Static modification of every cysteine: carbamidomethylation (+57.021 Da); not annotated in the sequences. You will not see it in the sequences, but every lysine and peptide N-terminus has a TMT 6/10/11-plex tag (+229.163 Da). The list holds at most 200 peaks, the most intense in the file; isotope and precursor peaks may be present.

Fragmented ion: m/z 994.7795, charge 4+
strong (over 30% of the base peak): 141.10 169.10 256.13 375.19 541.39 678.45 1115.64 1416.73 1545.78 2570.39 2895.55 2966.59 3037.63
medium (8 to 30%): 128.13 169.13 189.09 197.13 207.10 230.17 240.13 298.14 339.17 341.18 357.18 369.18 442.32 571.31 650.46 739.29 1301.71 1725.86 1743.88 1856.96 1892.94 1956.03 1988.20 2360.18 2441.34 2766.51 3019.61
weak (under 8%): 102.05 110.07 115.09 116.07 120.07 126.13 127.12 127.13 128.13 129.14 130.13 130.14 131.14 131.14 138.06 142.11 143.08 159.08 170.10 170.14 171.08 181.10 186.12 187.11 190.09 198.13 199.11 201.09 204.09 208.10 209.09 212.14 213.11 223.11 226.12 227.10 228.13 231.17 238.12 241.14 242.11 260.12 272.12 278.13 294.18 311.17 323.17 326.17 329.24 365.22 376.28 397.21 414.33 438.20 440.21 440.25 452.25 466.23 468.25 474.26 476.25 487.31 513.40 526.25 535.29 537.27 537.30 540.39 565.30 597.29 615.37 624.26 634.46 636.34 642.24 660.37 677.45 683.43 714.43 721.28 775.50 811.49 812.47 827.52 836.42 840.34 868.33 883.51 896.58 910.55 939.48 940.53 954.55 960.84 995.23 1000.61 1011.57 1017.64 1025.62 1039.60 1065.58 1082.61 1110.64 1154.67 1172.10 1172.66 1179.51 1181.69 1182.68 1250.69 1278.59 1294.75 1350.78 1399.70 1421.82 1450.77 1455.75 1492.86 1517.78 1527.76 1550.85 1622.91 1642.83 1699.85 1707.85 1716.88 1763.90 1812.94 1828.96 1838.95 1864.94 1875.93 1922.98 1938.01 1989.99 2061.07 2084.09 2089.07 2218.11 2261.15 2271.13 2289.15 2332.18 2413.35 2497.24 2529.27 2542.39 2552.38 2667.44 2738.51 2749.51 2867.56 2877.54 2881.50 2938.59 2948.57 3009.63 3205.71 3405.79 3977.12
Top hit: VLVHPPQDGEDEPTLVQKEPVEAAPAAEPVPAST (99%)
PTMs: only the fixed ones; Formula: C171[13C]8H285N41[15N]2O58; Error: +0.2 ppm; Bond coverage: 30 of 33; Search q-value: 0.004; Protein's organism: Homo sapiens; Residues the ladder does not order: P6-Q7, P25-A26, A27-E28
Matched peaks:
120.07 y1 +T
207.10 y2 +S
278.13 y3 +A
375.19 y4 +P
474.26 y5 +V
571.31 y6 +P
939.48 y10
329.24 b1 +V
442.32 b2 +L
541.39 b3 +V
678.45 b4 +H
775.50 b5 +P
1000.61 b7 +PQ
1115.64 b8 +D
1172.66 b9 +G
1301.71 b10 +E
1416.73 b11 +D
1545.78 b12 +E
1642.83 b13 +P
1743.88 b14 +T
1856.96 b15 +L
1956.03 b16 +V
2084.09 b17 +Q
2441.34 b18 +K
2570.39 b19 +E
2667.44 b20 +P
2766.51 b21 +V
2895.55 b22 +E
2966.59 b23 +A
3037.63 b24 +A
3205.71 b26 +PA
3405.79 b28 +AE
102.05 y1-H2O
189.09 y2-H2O
260.12 y3-H2O
357.18 y4-H2O
1399.70 b11-NH3
1527.76 b12-H2O
1725.86 b14-H2O
1838.95 b15-H2O
1938.01 b16-H2O
2552.38 b19-H2O
2749.51 b21-NH3
2877.54 b22-H2O
2948.57 b23-H2O
3019.61 b24-H2O
414.33 a2
513.40 a3
650.46 a4
1517.78 a12
1828.96 a15
2413.35 a18
2542.39 a19
2738.51 a21
2867.56 a22
2938.59 a23
3009.63 a24
115.09 internal-AA-CO
141.10 internal-AP-CO
143.08 internal-AA
159.08 internal-AS
169.10 internal-AP
169.13 internal-PV-CO
181.10 internal-PT-H2O
197.13 internal-PV
199.11 internal-PT
201.09 internal-EA
209.09 internal-EP-H2O
226.12 internal-PQ
227.10 internal-EP
228.13 internal-VQ
238.12 internal-PAS-H2O
240.13 internal-AAP
256.13 internal-PAS
272.12 internal-EAA
298.14 internal-AEP
311.17 internal-AAPA
323.17 internal-PPQ
326.17 internal-EPV
365.22 internal-PVPA
369.18 internal-EAAP
397.21 internal-PVEA
438.20 internal-PPQD
452.25 internal-PVPAS
466.23 internal-PAAEP
468.25 internal-PVEAA
487.31 internal-KE
565.30 internal-PVEAAP
615.37 internal-QKE
624.26 internal-PPQDGE
642.24 internal-PQDGED
683.43 internal-KEPV
714.43 internal-VQKE
896.58 internal-PTLVQK
110.07 immonium H
230.17 whole tag
126.13 reporter ion
127.12 reporter ion
127.13 reporter ion
128.13 reporter ion
128.13 reporter ion
129.14 reporter ion
130.13 reporter ion
130.14 reporter ion
131.14 reporter ion
131.14 reporter ion
142.11 internal-AP-CO isotope
170.10 internal-AP isotope
170.14 internal-PV-CO isotope
190.09 y2-H2O isotope
198.13 internal-PV isotope
208.10 y2 isotope
231.17 whole tag isotope
241.14 internal-AAP isotope

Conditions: The sample originates from Homo sapiens. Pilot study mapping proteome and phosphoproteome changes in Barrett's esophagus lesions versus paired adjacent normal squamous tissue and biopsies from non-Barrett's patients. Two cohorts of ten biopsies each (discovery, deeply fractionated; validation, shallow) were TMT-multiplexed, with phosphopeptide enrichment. The sample: material: esophageal biopsy; multiplexed: Barrett's esophagus, paired adjacent normal and non-Barrett's control biopsies. Protease for the digest: trypsin. Instrument | Q Exactive HF-X. Fragment peaks have been charge-reduced to 1+ wherever their charge could be determined.